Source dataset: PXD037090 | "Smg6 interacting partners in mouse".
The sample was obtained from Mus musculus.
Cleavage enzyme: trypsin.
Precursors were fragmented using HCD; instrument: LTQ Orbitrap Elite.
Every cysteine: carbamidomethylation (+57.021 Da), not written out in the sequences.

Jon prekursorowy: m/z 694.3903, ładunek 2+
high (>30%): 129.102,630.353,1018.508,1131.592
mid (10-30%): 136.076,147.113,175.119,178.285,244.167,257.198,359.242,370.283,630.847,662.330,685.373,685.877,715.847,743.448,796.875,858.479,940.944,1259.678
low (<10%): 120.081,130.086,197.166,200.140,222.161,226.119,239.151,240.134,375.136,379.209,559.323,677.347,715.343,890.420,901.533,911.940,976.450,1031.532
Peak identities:
ion	m/z
y1	175.119
b2	257.198
y3	359.242
b3	370.283
y5	559.323
y6	630.353
parent-17^2+	685.877
y7	743.448
y8	858.479
y9	1018.508
y10	1131.592
y11	1259.678
Putative peptide: KKICDIAAELAR
ID confidence: 0.99
Close rivals: none in contention
Molecular formula: C59H106N18O18S
Calculated monoisotopic mass: 1386.7653 Da
Error: +0.5 ppm
Intensity explained: 50%
Bond coverage: 9 of 11
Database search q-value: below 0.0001
Protein match: Importin-5 (Ipo5, Q8BKC5)
Residues: 107-118
Protein's organism: Mus musculus